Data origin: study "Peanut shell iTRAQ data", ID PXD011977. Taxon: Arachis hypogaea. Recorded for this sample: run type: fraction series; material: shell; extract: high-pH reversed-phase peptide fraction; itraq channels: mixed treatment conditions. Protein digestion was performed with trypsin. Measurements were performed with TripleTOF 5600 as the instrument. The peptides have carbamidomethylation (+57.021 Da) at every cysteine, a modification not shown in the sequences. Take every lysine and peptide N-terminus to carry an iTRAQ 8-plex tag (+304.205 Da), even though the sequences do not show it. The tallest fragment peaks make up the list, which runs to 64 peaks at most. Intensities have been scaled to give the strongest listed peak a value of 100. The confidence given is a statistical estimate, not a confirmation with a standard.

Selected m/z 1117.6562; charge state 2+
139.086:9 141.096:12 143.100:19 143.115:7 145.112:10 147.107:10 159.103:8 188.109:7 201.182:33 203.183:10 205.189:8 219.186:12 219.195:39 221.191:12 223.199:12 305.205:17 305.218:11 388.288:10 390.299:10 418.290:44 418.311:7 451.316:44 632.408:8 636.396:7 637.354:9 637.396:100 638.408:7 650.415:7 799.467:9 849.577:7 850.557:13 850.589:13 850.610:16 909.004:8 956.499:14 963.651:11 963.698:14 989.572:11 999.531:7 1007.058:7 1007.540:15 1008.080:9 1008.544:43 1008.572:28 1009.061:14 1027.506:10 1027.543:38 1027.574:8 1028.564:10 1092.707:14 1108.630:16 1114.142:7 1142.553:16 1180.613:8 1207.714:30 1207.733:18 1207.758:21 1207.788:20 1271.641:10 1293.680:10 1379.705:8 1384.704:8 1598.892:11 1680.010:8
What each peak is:
451.316  y1+ +K
637.396  y2+ +W
956.499  y5+ +GFD
1027.543  y6+ +A
1271.641  y8+ +ED
1384.704  y9+ +L
909.004  y10++ +K
418.290  b1+ +I
850.589  b2+ +K
963.698  b3+ +L
1092.707  b4+ +E
1207.758  b5+ +D
799.467  b9++
390.299  a1+
1108.630  precursor-H2O++
Assignment: IKLEDAGFDWK, probability 0.99
Formula: C83[13C]21H164N23[15N]3O27
Share of listed intensity explained: 36%
Residues the ladder does not order: G7-D9